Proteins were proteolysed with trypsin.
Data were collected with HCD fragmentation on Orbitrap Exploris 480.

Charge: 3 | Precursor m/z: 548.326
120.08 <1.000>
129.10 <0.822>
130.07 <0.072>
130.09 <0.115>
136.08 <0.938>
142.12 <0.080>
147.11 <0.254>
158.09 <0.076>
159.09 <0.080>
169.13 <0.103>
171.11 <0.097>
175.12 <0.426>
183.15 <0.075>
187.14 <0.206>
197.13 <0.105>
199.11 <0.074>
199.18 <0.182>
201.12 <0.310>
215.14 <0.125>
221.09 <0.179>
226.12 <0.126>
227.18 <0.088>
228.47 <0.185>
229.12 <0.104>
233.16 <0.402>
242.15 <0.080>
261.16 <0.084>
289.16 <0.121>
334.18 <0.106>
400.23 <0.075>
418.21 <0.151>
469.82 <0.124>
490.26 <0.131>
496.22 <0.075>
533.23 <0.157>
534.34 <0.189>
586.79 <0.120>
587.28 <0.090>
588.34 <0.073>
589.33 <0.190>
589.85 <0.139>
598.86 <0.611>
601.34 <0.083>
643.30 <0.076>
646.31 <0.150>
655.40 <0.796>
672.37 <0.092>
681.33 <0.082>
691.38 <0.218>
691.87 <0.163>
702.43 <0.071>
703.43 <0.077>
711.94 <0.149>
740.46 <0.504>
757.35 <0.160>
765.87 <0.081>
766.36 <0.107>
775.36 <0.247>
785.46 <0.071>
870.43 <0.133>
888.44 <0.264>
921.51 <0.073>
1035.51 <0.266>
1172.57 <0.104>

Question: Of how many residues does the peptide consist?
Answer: The peptide has 14 residues.

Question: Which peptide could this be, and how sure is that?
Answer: YGIIEEVVIKRPAR - 99%

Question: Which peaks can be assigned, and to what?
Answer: 136.08 -> imm(Y) | 158.09 -> y1-NH3 | 175.12 -> y1 | 221.09 -> b2 | 334.18 -> b3 | 469.82 -> y8(2+) | 534.34 -> y9(2+) | 598.86 -> y10(2+) | 655.40 -> y11(2+) | 703.43 -> y12-NH3(2+) | 711.94 -> y12(2+) | 740.46 -> y13(2+)

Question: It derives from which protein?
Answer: Putative RNA-binding protein 15B (RBM15B, Q8NDT2), residues 360 to 373.

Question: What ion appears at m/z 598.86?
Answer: The ion y10(2+) accounts for m/z 598.86: the last 10 residues (EEVVIKRPAR), charge 2+.